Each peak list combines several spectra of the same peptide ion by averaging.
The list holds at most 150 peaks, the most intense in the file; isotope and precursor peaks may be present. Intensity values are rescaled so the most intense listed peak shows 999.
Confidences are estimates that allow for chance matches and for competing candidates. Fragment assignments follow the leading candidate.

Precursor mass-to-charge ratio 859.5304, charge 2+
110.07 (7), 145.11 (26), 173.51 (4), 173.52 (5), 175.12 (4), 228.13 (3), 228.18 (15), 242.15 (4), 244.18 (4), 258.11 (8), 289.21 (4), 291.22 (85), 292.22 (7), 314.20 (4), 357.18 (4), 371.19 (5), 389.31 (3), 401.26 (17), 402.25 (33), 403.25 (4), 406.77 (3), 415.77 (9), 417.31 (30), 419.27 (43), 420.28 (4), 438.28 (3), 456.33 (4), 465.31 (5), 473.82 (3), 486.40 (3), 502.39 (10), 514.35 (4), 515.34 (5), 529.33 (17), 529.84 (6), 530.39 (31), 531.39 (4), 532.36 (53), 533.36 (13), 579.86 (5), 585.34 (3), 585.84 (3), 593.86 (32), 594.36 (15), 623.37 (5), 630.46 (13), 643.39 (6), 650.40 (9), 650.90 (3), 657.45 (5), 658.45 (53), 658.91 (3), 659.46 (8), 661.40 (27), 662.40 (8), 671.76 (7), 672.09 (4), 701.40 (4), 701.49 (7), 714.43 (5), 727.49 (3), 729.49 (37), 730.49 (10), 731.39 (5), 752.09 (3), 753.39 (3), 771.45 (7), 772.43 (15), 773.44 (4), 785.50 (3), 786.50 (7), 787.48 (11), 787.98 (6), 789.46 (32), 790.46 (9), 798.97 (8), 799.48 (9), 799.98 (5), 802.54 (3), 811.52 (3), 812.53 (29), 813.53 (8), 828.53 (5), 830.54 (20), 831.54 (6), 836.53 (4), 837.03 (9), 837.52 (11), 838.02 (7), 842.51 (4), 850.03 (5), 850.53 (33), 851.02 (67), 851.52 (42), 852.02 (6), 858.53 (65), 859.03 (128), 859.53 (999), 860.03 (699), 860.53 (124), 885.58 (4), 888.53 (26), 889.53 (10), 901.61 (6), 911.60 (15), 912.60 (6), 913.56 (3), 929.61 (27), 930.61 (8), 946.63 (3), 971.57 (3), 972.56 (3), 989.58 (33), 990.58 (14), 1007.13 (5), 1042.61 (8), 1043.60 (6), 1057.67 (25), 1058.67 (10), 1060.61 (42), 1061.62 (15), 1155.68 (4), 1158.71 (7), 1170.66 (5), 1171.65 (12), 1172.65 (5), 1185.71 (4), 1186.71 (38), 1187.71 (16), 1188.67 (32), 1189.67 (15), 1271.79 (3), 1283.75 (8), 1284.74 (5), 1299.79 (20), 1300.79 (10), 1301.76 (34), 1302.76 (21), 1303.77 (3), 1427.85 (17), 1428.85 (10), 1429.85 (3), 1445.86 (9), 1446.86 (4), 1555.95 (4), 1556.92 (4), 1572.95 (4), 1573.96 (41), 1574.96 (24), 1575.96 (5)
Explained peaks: 145.11 = cleaved tag; 228.13 = internal VQ; 242.15 = internal LQ; 258.11 = internal QE; 291.22 = y1; 292.22 = y1 13C; 357.18 = internal VQE; 371.19 = internal QEL; 389.31 = a1; 401.26 = y2-H2O; 402.25 = y2-NH3; 403.25 = y2-NH3 13C; 406.77 = b5-H2O++; 415.77 = b5++; 417.31 = b1; 419.27 = y2; 420.28 = y2 13C; 465.31 = b6++; 502.39 = a2; 514.35 = y3-H2O; 529.33 = b7++; 529.84 = b7++ 13C; 530.39 = b2; 531.39 = b2 13C; 532.36 = y3; 533.36 = y3 13C; 585.34 = b8-NH3++; 585.84 = b8-NH3++ 13C; 593.86 = b8++; 594.36 = b8++ 13C; 630.46 = a3; 643.39 = y4-H2O; 650.40 = b9++; 650.90 = b9++ 13C; 658.45 = b3; 659.46 = b3 13C; 661.40 = y4; 662.40 = y4 13C; 701.49 = a4; 714.43 = b10++; 729.49 = b4; 730.49 = b4 13C; 771.45 = y5-H2O; 772.43 = y5-NH3; 773.44 = y5-NH3 13C; 789.46 = y5; 790.46 = y5 13C; 802.54 = a5; 812.53 = b5-H2O; 813.53 = b5-H2O 13C; 830.54 = b5; 831.54 = b5 13C; 850.53 = precursor-H2O++; 851.02 = precursor-NH3++; 851.52 = precursor-NH3++ 13C; 852.02 = precursor-NH3++ 13C2; 859.53 = precursor++; 860.03 = precursor++ 13C; 860.53 = precursor++ 13C2; 888.53 = y6; 889.53 = y6 13C; 901.61 = a6; 911.60 = b6-H2O; 912.60 = b6-H2O 13C; 929.61 = b6; 930.61 = b6 13C; 971.57 = y7-H2O; 972.56 = y7-NH3; 989.58 = y7; 990.58 = y7 13C; 1042.61 = y8-H2O; 1043.60 = y8-NH3; 1057.67 = b7; 1058.67 = b7 13C; 1060.61 = y8; 1061.62 = y8 13C; 1158.71 = a8; 1170.66 = y9-H2O; 1171.65 = y9-NH3; 1172.65 = y9-NH3 13C; 1186.71 = b8; 1187.71 = b8 13C; 1188.67 = y9; 1189.67 = y9 13C; 1271.79 = a9; 1283.75 = y10-H2O; 1284.74 = y10-NH3; 1299.79 = b9; 1300.79 = b9 13C; 1301.76 = y10; 1302.76 = y10 13C; 1303.77 = y10 13C2; 1427.85 = b10; 1428.85 = b10 13C; 1429.85 = b10 13C2
What it could be: {"(itraq4)-K(itraq4)LQATVQELQK(itraq4)": "99%"}
Formula: C68[13C]9H136N19[15N]3O21
Share of listed intensity explained: 86%
Bond coverage: 10 of 10
Order taken from the database: none

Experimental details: Biological source: Plasmodium falciparum. Method used for fragmentation: HCD.